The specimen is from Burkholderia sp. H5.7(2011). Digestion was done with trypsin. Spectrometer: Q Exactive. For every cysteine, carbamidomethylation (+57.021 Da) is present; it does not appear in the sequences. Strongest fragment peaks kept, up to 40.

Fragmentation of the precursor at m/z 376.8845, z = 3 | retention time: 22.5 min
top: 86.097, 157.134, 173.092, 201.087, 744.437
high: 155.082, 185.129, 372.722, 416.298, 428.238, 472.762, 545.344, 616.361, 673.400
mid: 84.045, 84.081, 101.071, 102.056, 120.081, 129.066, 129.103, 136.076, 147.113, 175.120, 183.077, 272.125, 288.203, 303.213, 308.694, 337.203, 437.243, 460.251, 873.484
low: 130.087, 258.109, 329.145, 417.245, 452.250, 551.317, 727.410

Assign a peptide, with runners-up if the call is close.
1. ALAEAGAEIRK (confidence 99%)

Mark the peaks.
84.045 [imm(E-H2O)], 84.081 [imm(K-NH3)], 86.097 [imm(L/I)], 101.071 [internal-AG-CO], 102.056 [imm(E)], 129.066 [internal-AG], 129.103 [y1-H2O], 130.087 [y1-NH3], 147.113 [y1], 157.134 [a2], 173.092 [internal-AE-CO], 183.077 [internal-AE-H2O], 185.129 [b2], 201.087 [internal-AE], 258.109 [internal-EAG], 272.125 [internal-AEA], 303.213 [y2], 308.694 [y5++], 329.145 [internal-AEAG], 337.203 [y6++], 372.722 [y7++], 416.298 [y3], 428.238 [y8-H2O++], 437.243 [y8++], 472.762 [y9++], 545.344 [y4], 673.400 [y6], 727.410 [y7-NH3], 744.437 [y7], 873.484 [y8]

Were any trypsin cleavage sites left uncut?
The peptide has 1, after R10.